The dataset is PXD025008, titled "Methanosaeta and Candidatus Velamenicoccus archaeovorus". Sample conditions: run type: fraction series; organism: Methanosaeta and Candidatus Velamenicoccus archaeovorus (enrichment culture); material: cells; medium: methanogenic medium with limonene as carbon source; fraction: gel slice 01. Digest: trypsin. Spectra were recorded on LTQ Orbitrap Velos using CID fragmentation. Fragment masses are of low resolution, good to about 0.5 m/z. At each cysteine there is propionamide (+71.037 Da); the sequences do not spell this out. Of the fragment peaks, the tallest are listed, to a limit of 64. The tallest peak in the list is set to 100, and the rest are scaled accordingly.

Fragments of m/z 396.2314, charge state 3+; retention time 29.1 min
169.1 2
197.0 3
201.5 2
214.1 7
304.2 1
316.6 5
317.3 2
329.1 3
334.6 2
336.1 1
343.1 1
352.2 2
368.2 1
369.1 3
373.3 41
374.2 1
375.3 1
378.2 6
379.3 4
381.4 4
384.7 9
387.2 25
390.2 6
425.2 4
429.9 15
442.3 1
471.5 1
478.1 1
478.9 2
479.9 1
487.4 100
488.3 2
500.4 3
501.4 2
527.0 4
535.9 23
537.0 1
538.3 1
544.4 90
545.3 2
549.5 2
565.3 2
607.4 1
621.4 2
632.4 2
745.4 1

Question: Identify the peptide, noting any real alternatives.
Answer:
  VNDIITEVKR (99%)

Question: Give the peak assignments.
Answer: 197.0 b2-NH3, 214.1 b2, 316.6 y5++, 329.1 b3, 373.3 y6++, 384.7 b7-H2O++ or b7-NH3++, 425.2 b4-NH3, 429.9 y7++, 487.4 y8++, 544.4 y9++

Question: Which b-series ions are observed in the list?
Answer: b2 and b3.

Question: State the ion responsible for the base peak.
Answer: m/z 487.4 corresponds to y8++, i.e. the last 8 residues (DIITEVKR), charge 2+.